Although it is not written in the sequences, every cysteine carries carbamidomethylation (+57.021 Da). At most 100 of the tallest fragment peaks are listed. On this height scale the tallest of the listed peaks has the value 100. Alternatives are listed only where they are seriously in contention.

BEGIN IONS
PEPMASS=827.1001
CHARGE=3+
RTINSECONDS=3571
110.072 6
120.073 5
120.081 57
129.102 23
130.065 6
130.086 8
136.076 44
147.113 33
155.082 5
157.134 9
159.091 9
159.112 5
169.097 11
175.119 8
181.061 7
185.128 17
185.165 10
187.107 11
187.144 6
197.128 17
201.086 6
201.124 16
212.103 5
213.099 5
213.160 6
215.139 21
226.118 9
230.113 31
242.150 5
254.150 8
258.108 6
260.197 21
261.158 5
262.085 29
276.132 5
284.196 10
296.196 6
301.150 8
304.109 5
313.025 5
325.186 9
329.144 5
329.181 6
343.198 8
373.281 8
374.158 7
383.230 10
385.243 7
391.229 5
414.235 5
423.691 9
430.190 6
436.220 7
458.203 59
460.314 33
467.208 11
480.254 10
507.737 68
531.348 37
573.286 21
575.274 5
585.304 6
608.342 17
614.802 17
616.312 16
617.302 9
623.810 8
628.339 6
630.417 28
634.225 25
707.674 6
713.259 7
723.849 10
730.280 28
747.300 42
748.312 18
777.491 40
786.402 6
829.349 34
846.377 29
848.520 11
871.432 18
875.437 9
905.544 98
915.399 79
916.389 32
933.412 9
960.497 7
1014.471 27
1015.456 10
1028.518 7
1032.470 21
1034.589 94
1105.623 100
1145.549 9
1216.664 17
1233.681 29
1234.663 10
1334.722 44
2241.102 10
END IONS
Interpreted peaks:
147.11,y1 +K
260.20,y2 +I
373.28,y3 +L
187.14,y3(2+)
460.31,y4 +S
531.35,y5 +A
630.42,y6 +V
777.49,y7 +F
848.52,y8 +A
905.54,y9 +G
1034.59,y10 +E
1105.62,y11 +A
1233.68,y12 +Q
1334.72,y13 +T
262.09,b2 +NM(ox)
634.23,b6
747.30,b7 +L
846.38,b8 +V
933.41,b9 +S
1032.47,b10 +V
1145.55,b11 +L
129.10,y1-H2O
130.09,y1-NH3
1216.66,y12-NH3
608.34,y12-H2O(2+)
730.28,b7-NH3
829.35,b8-NH3
915.40,b9-H2O
916.39,b9-NH3
1014.47,b10-H2O
1015.46,b10-NH3
159.11,int. VS-CO
169.10,int. VS-H2O
185.17,int. LV-CO
187.11,int. VS
197.13,int. LT-H2O
201.09,int. AE
201.12,int. SL
212.10,int. TQ-H2O
213.16,int. LV
215.14,int. LT
230.11,int. TQ
258.11,int. AEG
276.13,int. GAF
301.15,int. TQA
325.19,int. LTQ-H2O
329.14,int. QAE
343.20,int. LTQ
385.24,int. ASLI
414.24,int. NLVS
430.19,int. TQAE
120.08,imm. F
ID: NM(ox)NSGNLVSVLTQAEGAFVASLIK
Confidence: firm, 99%
Mods: oxidation on M2
Molecular formula: C107H179N29O36S
Matched intensity: 70%
Bonds covered: 19 of 23
Measured neutral mass: 2478.278 Da
Residues the ladder does not order: N1-M2, N3-N6

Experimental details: Material from Homo sapiens was analysed. Fragmentation technique: HCD.